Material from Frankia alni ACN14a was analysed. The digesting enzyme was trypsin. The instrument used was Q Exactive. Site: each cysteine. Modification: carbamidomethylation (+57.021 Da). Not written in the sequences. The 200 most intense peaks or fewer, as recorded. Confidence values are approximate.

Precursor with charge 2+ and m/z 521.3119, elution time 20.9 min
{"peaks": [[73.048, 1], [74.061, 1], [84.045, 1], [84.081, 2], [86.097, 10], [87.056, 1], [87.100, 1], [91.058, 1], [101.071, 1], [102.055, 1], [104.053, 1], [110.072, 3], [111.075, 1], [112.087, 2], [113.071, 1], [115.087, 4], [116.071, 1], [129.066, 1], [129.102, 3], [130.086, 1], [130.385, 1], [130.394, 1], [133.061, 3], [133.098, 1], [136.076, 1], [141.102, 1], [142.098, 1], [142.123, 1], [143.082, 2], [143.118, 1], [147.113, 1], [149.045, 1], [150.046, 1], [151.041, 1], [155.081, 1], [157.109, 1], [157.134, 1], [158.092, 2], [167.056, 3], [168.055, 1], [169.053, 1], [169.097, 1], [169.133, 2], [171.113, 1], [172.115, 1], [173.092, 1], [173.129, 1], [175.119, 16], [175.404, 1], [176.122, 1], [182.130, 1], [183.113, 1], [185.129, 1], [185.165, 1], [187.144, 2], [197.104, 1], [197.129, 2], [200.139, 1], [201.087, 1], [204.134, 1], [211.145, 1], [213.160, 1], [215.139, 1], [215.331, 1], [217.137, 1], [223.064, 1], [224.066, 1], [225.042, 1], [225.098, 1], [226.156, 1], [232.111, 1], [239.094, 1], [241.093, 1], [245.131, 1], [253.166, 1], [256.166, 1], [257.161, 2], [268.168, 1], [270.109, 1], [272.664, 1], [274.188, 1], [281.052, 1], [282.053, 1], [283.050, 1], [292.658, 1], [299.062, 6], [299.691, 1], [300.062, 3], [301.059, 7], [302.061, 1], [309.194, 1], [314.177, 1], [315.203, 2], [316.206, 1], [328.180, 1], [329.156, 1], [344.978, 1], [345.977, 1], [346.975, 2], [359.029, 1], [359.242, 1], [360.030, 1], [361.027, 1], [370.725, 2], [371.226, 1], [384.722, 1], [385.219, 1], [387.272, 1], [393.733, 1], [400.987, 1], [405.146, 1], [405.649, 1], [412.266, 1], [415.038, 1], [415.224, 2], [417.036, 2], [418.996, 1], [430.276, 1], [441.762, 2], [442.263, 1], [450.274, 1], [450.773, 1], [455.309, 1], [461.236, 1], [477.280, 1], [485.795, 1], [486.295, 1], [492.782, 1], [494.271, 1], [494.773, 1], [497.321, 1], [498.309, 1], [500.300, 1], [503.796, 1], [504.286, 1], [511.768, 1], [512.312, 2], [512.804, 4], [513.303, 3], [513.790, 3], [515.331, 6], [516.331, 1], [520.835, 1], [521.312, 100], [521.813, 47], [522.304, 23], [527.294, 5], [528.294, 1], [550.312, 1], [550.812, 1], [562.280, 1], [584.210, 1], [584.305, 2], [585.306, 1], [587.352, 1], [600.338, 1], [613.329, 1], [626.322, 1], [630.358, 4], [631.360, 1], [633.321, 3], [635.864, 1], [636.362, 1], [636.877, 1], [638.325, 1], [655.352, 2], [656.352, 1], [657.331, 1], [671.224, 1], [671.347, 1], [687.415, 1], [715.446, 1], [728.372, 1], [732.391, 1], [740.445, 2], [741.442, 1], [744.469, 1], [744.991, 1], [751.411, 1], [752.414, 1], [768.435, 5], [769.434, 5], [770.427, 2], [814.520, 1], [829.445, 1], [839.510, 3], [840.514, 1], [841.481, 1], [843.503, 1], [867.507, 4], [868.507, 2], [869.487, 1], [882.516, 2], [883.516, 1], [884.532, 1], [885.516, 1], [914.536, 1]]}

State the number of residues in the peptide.
9 residues in total.

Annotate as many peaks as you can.
y1: 175.119
y2: 274.188
y3: 387.272
y4: 515.331
y5: 630.358
y6(2+): 393.733
y7(2+): 450.274
y8(2+): 485.795
b2: 143.082
b3: 256.166
b4: 412.266
b5: 527.294
b6: 655.352
b6(2+): 328.180
b7: 768.435
b7(2+): 384.722
b8: 867.507
y1-H2O: 157.109
y1-NH3: 158.092
y2-NH3: 257.161
y4-H2O: 497.321
y4-NH3: 498.309
y5-NH3: 613.329
y6-NH3: 769.434
y6-NH3(2+): 385.219
y7-NH3: 882.516
y7-NH3(2+): 441.762
y8-NH3(2+): 477.280
b6-NH3: 638.325
b7-NH3: 751.411
a2: 115.087
a7: 740.445
a8: 839.510
precursor-H2O(2+): 512.312
precursor-NH3(2+): 512.804
precursor(2+): 521.312
int AI-CO: 157.134
int AI: 185.129
int LV-CO: 185.165
int LV: 213.160
Imm-Q-NH3: 84.045
Imm-L/I: 86.097
Imm-Q: 101.071
Imm-R-NH3: 112.087
Imm-L/I M+1: 87.100
y1 M+1: 176.122
y7-NH3(2+) M+1: 442.263
y7(2+) M+1: 450.773
y8(2+) M+1: 486.295
precursor-NH3(2+) M+1: 513.303
y4 M+1: 516.331
precursor(2+) M+1: 521.813
b5 M+1: 528.294
y5 M+1: 631.360
b6 M+1: 656.352
a8 M+1: 840.514
b8 M+1: 868.507
y7-NH3 M+1: 883.516

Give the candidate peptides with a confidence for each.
{"AAIRDQLVR": "99%"}
Probably co-isolated: RGDAITGVVR (2+), giving b3 329.156, y4 430.276, b7 671.347, y7 715.446, b9 869.487